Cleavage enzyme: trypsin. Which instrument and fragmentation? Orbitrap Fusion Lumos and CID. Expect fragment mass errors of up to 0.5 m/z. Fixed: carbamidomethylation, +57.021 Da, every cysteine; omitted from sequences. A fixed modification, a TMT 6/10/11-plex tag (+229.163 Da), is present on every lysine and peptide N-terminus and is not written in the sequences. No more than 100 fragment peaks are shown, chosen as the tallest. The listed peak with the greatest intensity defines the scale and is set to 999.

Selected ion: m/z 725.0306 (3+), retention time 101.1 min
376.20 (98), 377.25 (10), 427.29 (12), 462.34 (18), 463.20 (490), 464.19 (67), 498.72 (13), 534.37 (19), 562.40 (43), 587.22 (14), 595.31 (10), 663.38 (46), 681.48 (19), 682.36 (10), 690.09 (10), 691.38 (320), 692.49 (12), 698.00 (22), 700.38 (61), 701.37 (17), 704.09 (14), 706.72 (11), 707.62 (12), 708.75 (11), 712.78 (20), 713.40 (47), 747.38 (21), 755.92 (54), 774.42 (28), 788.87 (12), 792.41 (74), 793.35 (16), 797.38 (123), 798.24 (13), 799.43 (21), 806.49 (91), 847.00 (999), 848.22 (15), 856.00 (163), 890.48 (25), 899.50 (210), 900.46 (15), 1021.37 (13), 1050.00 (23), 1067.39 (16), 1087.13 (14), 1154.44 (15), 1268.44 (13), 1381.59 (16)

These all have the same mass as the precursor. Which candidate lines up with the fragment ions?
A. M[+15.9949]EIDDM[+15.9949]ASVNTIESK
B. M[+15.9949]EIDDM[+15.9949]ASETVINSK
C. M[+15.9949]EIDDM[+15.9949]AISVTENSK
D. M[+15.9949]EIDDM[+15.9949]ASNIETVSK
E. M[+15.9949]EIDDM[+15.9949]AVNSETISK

M[+15.9949]EIDDM[+15.9949]ASNIETVSK, candidate D. Matched ions (b and y): 6 for A, 7 for B, 5 for C, 9 for D and 5 for E.

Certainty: almost certain
Ions assigned: [(376.20, "y1"), (463.20, "y2"), (464.19, "y2 13C"), (562.40, "y3"), (663.38, "y4"), (691.38, "b10^2"), (755.92, "b11^2"), (774.42, "y5-H2O"), (792.41, "y5"), (793.35, "y5 13C"), (797.38, "b12-H2O^2"), (806.49, "b12^2"), (847.00, "b13-H2O^2"), (856.00, "b13^2"), (1067.39, "b7"), (1154.44, "b8"), (1268.44, "b9"), (1381.59, "b10")]